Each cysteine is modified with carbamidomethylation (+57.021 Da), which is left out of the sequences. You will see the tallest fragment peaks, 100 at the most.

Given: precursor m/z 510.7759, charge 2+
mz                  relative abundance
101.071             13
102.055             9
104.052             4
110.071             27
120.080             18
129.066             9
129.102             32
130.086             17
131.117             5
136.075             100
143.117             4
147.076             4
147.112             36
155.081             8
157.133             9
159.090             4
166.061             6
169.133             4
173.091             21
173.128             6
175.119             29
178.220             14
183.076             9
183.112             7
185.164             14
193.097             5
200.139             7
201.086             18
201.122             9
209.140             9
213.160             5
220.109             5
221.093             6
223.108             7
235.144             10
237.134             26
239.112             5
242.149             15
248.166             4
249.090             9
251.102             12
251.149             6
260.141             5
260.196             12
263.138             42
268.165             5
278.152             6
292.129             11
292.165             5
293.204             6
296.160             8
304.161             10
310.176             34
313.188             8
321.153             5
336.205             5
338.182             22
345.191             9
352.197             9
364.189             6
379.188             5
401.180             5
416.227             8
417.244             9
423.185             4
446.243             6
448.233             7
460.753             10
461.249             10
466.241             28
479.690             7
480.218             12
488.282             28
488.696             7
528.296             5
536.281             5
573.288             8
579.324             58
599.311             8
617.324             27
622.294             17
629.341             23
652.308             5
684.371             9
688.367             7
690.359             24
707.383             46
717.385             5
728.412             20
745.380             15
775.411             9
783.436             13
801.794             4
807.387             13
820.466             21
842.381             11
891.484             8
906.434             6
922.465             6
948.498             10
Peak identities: 175.119: y1, 338.182: y2, 466.241: y3, 579.324: y4, 707.383: y5, 820.466: y6, 201.086: b2, 321.153: y2-NH3, 448.233: y3-H2O, 690.359: y5-NH3, 183.076: b2-H2O, 296.160: b3-H2O, 102.055: a1, 173.091: a2, 313.188: internal-ALQ, 101.071: Imm-Q, 136.075: Imm-Y
Peptide: EALQLQYR
Probability correct: 0.99
Mods: none
Molecular formula: C45H73N13O14
Precursor mass error: -2.7 ppm
Bond coverage: 6 of 7
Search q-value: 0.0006
Protein: Protein hinderin (KIAA1328, Q86T90)
Taxon: Homo sapiens

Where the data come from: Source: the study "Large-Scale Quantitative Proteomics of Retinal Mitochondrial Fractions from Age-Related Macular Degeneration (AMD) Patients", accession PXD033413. The sample was sourced from Homo sapiens. Conditions of this sample: material: retinal pigment epithelium, organelle-enriched fraction; clinical group: early AMD (Minnesota Grading System stage 2). The digestion used trypsin. Run on Orbitrap Fusion Lumos.